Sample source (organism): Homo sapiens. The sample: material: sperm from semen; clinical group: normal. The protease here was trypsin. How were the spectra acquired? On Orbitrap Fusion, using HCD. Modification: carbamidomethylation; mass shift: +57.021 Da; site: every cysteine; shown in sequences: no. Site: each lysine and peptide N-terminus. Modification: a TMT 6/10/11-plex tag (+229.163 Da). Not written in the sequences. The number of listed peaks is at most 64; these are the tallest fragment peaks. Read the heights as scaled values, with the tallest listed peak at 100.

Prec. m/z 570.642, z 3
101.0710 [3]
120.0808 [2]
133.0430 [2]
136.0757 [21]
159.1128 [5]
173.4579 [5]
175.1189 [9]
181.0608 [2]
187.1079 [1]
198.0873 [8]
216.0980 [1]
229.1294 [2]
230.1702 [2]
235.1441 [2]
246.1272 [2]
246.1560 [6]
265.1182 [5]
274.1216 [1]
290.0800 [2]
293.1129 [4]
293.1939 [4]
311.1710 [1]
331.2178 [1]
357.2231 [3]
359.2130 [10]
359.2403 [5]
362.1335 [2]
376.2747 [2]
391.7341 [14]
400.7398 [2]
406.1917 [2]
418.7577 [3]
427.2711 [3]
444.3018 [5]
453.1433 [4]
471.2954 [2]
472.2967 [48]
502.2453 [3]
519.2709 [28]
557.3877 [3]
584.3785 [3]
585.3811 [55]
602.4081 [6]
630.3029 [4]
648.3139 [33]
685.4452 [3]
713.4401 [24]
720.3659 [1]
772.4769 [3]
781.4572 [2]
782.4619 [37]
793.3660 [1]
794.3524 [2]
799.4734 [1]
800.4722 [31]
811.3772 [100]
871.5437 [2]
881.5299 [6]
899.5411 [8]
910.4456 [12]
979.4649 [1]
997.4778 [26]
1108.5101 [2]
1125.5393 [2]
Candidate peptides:
* EILQSVYECIAR 99%
PTMs: only the fixed ones
Chemical formula: C72[13C]4H125N18[15N]O23S
Monoisotopic mass: 1708.9021 Da
Share of listed intensity explained: 90%
Bonds covered: 11 of 11
Measured neutral mass: 1708.904 Da
Stretches of unproven order: none
Ion assignments: y1 (175.1189); y2 (246.1560); y3 (359.2403); y4 (519.2709); y5 (648.3139); y6 (811.3772); y6++ (406.1917); y7 (910.4456); y8 (997.4778); y9 (1125.5393); b1 (359.2130); b2 (472.2967); b3 (585.3811); b4 (713.4401); b5 (800.4722); b6 (899.5411); y2-NH3 (229.1294); y4-NH3 (502.2453); y5-H2O (630.3029); y6-H2O (793.3660); y6-NH3 (794.3524); y8-H2O (979.4649); y9-NH3 (1108.5101); b5-H2O (782.4619); b6-H2O (881.5299); a1 (331.2178); a2 (444.3018); a3 (557.3877); a4 (685.4452); a5 (772.4769); a6 (871.5437); internal SV-CO (159.1128); internal SV (187.1079); internal QS-H2O (198.0873); internal QS (216.0980); internal CI-CO (246.1272); internal YE-CO (265.1182); internal CI (274.1216); internal EC (290.0800); internal YE (293.1129); internal YEC (453.1433); Imm-Q (101.0710); Imm-C(cam) (133.0430); Imm-Y (136.0757); intact tag (230.1702)